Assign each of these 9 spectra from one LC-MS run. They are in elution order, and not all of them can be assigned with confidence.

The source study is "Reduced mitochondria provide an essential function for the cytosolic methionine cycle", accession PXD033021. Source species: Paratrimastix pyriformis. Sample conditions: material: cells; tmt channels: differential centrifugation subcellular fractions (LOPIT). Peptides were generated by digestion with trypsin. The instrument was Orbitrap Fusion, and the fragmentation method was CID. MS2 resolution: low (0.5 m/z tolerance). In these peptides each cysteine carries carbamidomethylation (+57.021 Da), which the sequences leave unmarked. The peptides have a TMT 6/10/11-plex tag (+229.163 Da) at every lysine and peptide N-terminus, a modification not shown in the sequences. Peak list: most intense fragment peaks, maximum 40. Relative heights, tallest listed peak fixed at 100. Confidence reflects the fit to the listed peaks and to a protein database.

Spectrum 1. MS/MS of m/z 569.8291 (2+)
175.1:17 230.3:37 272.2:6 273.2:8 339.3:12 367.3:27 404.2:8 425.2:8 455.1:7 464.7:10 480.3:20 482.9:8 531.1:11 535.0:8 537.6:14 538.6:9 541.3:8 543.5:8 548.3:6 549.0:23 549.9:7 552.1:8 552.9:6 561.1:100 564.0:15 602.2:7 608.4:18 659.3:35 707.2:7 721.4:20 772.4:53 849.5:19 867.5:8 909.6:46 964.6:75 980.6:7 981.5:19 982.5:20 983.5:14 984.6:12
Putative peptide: HLGALQDR, high, 95%
Modifications: only the fixed ones
Explained intensity: 61%
Backbone bonds with an ion: 7 of 7
Protein match: Uncharacterized protein (PAPYR_5674, A0ABQ8UP38)
Ion assignments:
175.1: y1
272.2: y2-H2O
273.2: y2-NH3
339.3: a1
367.3: b1
425.2: b6++
480.3: b2
482.9: b7++
531.1: y4
537.6: b3
561.1: precursor-H2O++
602.2: y5
608.4: b4
659.3: y6
721.4: b5
772.4: y7
849.5: b6
964.6: b7

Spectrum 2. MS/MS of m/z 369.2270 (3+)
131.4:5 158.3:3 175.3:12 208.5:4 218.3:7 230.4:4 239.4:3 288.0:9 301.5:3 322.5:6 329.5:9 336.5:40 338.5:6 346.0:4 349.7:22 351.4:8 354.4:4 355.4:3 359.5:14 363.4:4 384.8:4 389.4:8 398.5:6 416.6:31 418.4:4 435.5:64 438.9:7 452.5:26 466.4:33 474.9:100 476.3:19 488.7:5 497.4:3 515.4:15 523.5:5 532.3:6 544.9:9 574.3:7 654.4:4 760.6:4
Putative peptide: VSVRPYR, high, 90%
Modifications: only the fixed ones
Explained intensity: 46%
Backbone bonds with an ion: 6 of 6
Protein match: Dolichyl-diphosphooligosaccharide--protein glycosyltransferase 48 kDa subunit (PAPYR_4005, A0ABQ8UM99)
Ion assignments:
158.3: y1-NH3
175.3: y1
218.3: y3++
301.5: a1
329.5: b1
336.5: b4++
338.5: y2
346.0: y5++
389.4: y6++
398.5: b2-H2O
416.6: b2
435.5: y3
466.4: b6++
515.4: b3
760.6: y6-NH3

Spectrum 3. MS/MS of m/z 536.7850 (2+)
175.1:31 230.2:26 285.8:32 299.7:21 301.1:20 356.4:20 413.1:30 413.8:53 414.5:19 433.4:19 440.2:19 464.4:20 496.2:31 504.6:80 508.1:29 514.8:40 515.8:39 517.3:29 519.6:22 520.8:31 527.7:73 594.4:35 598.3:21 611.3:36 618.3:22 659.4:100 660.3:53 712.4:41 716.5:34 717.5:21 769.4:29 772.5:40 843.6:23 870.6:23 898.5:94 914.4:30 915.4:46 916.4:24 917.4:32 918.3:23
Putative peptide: AYFTGER, high, 85%
Modifications: only the fixed ones
Explained intensity: 27%
Backbone bonds with an ion: 6 of 6
Protein match: Cilia- and flagella-associated protein 299 (PAPYR_331, A0ABQ8UVF4)
Ion assignments:
175.1: y1
301.1: b1
464.4: b2
527.7: precursor-H2O++
611.3: b3
712.4: b4
769.4: b5
772.5: y6
898.5: b6

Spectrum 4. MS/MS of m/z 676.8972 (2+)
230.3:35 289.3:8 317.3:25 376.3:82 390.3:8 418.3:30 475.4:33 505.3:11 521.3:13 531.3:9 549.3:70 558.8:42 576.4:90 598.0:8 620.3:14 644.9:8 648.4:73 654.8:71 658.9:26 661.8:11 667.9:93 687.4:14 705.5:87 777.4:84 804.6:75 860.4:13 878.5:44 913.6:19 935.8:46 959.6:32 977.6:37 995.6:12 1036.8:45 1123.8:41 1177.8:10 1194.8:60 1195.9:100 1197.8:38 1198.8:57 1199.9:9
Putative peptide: MTSVEISK, low, 60%
Ion assignments:
376.3: y1
521.3: a3
531.3: b3-H2O
549.3: b3
576.4: y3
620.3: a4
648.4: b4
667.9: precursor-H2O++
687.4: y4-H2O
705.5: y4
777.4: b5
804.6: y5
959.6: b7-H2O
977.6: b7

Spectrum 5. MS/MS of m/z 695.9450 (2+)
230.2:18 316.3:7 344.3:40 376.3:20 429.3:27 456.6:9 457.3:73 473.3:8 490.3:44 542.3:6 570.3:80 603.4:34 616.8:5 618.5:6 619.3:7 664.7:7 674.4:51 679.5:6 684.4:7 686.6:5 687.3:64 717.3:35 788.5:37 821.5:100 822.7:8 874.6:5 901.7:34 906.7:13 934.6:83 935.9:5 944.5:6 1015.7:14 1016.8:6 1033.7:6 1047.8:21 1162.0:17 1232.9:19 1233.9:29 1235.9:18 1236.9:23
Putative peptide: IFQVAGAVK, moderate, 65%
Ion assignments:
376.3: y1
457.3: y2-H2O
473.3: b2-NH3
490.3: b2
603.4: y4
618.5: b3
674.4: y5
687.3: precursor-H2O++
717.3: b4
788.5: b5
901.7: y7
1015.7: b8
1016.8: b8 isotope

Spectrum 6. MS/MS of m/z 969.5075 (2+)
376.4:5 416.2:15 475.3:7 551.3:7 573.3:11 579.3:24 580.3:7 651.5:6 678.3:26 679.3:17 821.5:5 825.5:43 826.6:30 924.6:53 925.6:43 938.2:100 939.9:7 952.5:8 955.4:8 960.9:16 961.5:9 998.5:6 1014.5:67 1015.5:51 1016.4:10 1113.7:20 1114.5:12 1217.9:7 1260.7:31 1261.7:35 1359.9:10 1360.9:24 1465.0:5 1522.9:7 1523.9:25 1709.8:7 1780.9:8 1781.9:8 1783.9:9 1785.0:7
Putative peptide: WYVFVPQSEGQVNR, high, 90%
Modifications: only the fixed ones
Explained intensity: 47%
Backbone bonds with an ion: 6 of 13
Protein match: Vacuolar membrane protease (PAPYR_10129, A0ABQ8U994)
Ion assignments:
416.2: b1
551.3: a2
573.3: y5
579.3: b2
580.3: b2 isotope
678.3: b3
825.5: b4
924.6: b5
1014.5: y9
1015.5: y9 isotope
1113.7: y10
1114.5: y10 isotope
1260.7: y11
1359.9: y12

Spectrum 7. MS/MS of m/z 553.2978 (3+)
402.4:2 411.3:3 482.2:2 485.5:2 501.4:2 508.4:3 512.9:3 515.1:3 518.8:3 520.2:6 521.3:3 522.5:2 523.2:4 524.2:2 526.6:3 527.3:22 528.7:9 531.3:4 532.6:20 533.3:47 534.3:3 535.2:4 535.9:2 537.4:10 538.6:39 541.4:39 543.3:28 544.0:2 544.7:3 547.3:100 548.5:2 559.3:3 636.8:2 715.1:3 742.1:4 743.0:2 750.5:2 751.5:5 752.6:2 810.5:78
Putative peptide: unknown

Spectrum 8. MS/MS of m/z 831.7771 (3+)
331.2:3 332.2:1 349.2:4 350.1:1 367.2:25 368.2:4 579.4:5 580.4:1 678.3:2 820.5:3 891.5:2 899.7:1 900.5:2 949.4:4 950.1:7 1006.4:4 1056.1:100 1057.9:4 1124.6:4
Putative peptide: not identified

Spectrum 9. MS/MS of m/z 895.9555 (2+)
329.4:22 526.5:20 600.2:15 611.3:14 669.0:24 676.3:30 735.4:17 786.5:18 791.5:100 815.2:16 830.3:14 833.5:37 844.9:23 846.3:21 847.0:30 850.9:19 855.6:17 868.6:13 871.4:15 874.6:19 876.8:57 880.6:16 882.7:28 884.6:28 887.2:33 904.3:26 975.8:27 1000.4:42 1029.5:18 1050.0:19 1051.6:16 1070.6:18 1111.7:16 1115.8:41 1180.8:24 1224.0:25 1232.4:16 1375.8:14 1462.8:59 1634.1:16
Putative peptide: VSFLDLFESMMSR, very high, 98%
Modifications: only the fixed ones
Explained intensity: 41%
Backbone bonds with an ion: 7 of 12
Protein match: EF-hand domain-containing protein (PAPYR_1404, A0ABQ8UUU8)
Ion assignments:
329.4: b1
611.3: y5
676.3: b4
791.5: b5
887.2: precursor-H2O++
904.3: b6
1000.4: y8
1051.6: b7
1115.8: y9
1180.8: b8
1375.8: y11
1462.8: y12